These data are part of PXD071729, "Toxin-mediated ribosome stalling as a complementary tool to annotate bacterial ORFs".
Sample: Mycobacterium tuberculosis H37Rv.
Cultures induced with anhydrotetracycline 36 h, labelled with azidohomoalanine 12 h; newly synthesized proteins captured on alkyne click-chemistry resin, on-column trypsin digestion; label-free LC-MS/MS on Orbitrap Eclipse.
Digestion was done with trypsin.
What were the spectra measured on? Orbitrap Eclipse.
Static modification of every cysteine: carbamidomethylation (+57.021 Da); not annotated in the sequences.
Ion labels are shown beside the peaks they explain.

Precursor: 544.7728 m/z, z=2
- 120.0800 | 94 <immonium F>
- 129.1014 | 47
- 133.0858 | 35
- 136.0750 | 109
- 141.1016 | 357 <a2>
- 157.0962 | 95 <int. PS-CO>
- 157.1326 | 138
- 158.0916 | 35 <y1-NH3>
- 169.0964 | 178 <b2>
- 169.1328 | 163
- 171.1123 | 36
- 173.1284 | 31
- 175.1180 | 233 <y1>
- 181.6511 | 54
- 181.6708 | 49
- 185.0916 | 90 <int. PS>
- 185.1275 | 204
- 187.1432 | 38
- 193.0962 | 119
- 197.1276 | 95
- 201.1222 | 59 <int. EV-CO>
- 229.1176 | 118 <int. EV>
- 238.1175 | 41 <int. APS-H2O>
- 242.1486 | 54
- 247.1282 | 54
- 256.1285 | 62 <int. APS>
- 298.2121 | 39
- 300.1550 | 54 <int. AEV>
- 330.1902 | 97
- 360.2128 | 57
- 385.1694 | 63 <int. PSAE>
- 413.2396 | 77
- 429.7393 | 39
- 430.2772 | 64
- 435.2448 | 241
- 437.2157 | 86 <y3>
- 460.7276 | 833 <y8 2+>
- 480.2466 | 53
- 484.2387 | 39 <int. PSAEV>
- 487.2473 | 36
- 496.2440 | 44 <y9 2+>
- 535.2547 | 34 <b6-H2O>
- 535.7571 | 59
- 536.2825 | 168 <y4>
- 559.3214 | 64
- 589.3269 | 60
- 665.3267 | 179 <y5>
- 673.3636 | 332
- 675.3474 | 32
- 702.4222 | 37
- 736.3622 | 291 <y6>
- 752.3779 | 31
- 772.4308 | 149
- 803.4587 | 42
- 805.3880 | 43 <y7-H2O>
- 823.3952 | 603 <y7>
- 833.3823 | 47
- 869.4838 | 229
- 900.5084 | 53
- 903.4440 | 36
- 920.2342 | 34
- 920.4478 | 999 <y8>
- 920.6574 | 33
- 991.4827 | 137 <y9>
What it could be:
#1 PAPSAEVFDR: 99%
Mods: none | Precursor error: +1.1 ppm | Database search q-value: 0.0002 | From protein: Putative succinate-semialdehyde dehydrogenase [NADP(+)] 2 (gabD2, P9WNX7) | Organism: Mycobacterium tuberculosis